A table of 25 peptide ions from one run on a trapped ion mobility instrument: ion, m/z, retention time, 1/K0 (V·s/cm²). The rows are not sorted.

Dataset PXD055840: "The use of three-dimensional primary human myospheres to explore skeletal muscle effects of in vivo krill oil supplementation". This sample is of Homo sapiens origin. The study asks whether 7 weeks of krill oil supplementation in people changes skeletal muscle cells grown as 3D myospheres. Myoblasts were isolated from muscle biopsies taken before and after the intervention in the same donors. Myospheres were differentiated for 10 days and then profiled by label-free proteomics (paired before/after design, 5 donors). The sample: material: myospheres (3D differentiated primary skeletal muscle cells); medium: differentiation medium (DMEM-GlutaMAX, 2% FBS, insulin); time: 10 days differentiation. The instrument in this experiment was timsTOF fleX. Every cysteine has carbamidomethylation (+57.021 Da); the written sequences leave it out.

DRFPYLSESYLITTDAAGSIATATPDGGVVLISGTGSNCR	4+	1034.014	41.2	1.134
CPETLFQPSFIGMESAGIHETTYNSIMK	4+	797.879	37.0	0.998
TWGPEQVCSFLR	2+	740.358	34.5	0.974
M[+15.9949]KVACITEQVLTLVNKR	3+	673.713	32.2	0.913
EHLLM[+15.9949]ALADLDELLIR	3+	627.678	42.0	0.898
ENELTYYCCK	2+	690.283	19.3	0.926
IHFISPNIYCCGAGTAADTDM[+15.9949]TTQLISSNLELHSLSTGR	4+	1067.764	35.1	1.136
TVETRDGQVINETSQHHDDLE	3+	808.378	16.6	0.918
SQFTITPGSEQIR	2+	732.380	23.6	0.968
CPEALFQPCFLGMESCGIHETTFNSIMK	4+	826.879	32.5	0.988
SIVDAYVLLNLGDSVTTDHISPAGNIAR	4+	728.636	41.1	0.939
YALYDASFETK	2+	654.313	26.6	0.941
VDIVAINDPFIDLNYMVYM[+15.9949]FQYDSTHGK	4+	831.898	42.1	0.958
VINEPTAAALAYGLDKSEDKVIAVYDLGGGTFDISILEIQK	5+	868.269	41.9	1.098
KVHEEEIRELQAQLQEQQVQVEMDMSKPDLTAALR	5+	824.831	34.7	1.016
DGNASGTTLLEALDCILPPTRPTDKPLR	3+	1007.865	40.9	1.094
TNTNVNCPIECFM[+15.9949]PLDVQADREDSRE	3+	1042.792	30.0	1.003
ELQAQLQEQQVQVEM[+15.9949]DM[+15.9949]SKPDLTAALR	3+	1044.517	29.3	1.054
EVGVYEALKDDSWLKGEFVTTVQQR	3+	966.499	35.8	1.007
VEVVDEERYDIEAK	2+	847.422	20.7	1.080
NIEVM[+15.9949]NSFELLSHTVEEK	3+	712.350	33.3	0.949
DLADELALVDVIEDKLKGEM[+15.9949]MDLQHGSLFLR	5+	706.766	42.1	0.930
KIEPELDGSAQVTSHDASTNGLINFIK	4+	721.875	31.1	0.972
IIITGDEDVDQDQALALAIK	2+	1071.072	34.7	1.194
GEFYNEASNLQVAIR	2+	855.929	30.2	1.053